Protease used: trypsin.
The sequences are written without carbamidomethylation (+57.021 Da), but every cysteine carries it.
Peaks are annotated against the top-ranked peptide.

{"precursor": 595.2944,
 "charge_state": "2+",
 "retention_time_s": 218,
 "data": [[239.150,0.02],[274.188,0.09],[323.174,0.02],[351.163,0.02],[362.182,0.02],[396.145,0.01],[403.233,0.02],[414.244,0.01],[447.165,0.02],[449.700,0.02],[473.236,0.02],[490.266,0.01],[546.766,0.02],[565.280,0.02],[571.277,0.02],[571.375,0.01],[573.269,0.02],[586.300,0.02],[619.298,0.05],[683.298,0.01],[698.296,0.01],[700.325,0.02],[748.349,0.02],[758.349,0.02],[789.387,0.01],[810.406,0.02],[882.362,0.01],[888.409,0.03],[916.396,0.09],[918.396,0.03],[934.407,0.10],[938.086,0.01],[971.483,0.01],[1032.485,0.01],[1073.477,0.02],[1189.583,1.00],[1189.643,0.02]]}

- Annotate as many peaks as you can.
  274.19 is y2 +VR; 403.23 is y3 +E; 490.27 is y4 +S; 619.30 is y5 +E; 748.35 is y6 +E; 934.41 is y8 +GE; 571.28 is b5; 700.33 is b6 +E; 916.40 is b8 +SE; 473.24 is y4-NH3; 1073.48 is y9-NH3; 239.15 is b2-NH3; 683.30 is b6-NH3; 449.70 is b8-H2O++; 888.41 is a8; 586.30 is prec-H2O++; 1189.58 is prec

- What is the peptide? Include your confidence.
  VRGEEESEVR [99%]

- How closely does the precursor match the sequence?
  The calculated m/z comes out at 595.2940, for an error of +0.6 ppm.

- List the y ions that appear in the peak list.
  y2, y3, y4, y5, y6 and y8.